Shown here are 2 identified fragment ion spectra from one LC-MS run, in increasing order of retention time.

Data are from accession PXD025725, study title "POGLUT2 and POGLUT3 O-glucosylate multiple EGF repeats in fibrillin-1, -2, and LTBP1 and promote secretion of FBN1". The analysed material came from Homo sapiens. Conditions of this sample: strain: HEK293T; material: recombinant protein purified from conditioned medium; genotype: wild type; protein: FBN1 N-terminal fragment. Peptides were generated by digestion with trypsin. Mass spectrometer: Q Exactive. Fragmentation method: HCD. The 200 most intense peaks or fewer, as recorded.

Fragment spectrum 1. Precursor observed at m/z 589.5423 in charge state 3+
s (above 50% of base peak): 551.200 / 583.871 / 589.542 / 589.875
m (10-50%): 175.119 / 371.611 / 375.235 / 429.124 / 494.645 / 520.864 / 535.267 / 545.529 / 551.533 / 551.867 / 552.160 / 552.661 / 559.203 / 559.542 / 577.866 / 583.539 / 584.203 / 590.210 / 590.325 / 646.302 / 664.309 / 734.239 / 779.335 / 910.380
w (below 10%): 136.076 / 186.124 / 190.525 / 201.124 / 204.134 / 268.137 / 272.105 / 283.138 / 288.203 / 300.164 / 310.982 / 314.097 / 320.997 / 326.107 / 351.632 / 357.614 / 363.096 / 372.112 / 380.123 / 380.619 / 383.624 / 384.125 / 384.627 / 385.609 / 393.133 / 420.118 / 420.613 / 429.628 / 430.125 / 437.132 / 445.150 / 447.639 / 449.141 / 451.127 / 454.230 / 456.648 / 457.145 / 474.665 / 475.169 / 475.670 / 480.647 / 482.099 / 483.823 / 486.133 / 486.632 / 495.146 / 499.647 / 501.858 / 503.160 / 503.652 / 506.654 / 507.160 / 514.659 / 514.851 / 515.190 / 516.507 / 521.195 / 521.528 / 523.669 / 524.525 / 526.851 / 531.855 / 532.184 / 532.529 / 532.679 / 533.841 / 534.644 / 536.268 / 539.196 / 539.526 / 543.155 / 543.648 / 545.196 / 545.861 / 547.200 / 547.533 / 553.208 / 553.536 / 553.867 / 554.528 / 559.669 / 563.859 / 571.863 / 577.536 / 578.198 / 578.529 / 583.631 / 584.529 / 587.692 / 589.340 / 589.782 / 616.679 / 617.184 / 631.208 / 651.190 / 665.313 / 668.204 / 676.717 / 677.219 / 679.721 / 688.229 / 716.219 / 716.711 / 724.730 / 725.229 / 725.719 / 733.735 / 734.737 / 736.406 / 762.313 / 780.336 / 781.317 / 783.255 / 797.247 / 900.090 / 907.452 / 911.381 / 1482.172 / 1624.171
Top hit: DGKNC[Carbamidomethyl]EDMDEC[Carbamidomethyl]SIR + a calcium ion in place of two protons (+37.947 Da) (site open)
P(correct): 0.90
Other contenders: none
Measured neutral mass: 1765.605 Da
Peaks accounted for: 175.119 = y1; 288.203 = y2; 375.235 = y3; 535.267 = y4; 268.137 = y4^2; 664.309 = y5; 779.335 = y6; 910.380 = y7; 532.184 = y8^2; 676.717 = y10^2; 733.735 = y11^2; 551.200 = y13^3; 429.124 = b7^2; 494.645 = b8^2; 552.160 = b9^2; 616.679 = b10^2; 646.302 = y5-H2O; 762.313 = y6-NH3; 523.669 = y8-NH3^2; 587.692 = y9-H2O^2; 668.204 = y10-NH3^2; 724.730 = y11-H2O^2; 725.229 = y11-NH3^2; 283.138 = b3-H2O; 420.118 = b7-H2O^2; 420.613 = b7-NH3^2; 486.133 = b8-NH3^2; 543.155 = b9-H2O^2; 543.648 = b9-NH3^2; 583.539 = parent-H2O^3; 589.542 = parent^3; 186.124 = GK internal; 201.124 = SI internal; 300.164 = GKN internal; 429.628 = b7^2 iso1; 430.125 = b7^2 iso2; 486.632 = b8-NH3^2 iso1; 495.146 = b8^2 iso1; 536.268 = y4 iso1; 551.533 = y13^3 iso1; 551.867 = y13^3 iso2; 552.661 = b9^2 iso1; 583.871 = parent-H2O^3 iso1; 584.203 = parent-H2O^3 iso2; 589.875 = parent^3 iso1; 590.210 = parent^3 iso2; 617.184 = b10^2 iso1; 665.313 = y5 iso1; 677.219 = y10^2 iso1; 734.239 = y11^2 iso1; 734.737 = y11^2 iso2; 780.336 = y6 iso1; 911.381 = y7 iso1

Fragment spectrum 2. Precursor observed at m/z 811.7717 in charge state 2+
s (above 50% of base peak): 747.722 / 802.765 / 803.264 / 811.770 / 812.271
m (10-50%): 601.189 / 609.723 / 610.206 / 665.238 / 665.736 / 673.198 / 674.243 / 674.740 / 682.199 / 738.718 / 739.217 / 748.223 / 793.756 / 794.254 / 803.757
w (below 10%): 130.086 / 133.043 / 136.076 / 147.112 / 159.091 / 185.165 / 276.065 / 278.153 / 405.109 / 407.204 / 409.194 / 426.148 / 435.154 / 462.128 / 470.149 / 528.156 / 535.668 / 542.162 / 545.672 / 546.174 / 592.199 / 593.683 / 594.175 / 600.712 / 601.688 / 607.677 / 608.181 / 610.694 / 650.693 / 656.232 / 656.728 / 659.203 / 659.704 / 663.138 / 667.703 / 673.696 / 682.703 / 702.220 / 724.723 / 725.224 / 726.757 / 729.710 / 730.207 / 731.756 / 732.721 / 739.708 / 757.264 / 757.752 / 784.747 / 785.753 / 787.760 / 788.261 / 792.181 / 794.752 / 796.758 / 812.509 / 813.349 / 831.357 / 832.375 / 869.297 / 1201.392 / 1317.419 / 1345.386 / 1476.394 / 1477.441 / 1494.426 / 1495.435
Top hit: C[Carbamidomethyl]DEGYESGFMMMK with a calcium ion in place of two protons (+37.947 Da) (unlocalised)
P(correct): 0.90
Other contenders: none
Measured neutral mass: 1621.529 Da
Peaks accounted for: 147.112 = y1; 278.153 = y2; 409.194 = y3; 831.357 = y7; 609.723 = y10^2; 674.243 = y11^2; 731.756 = y12^2; 276.065 = b2; 405.109 = b3; 462.128 = b4; 792.181 = b6; 1345.386 = b11; 130.086 = y1-NH3; 1201.392 = y10-NH3; 600.712 = y10-H2O^2; 665.238 = y11-H2O^2; 133.043 = a1; 802.765 = parent-H2O^2; 803.264 = parent-NH3^2; 811.770 = parent^2; 136.076 = imm(Y); 665.736 = y11-H2O^2 iso1; 674.740 = y11^2 iso1; 812.271 = parent^2 iso1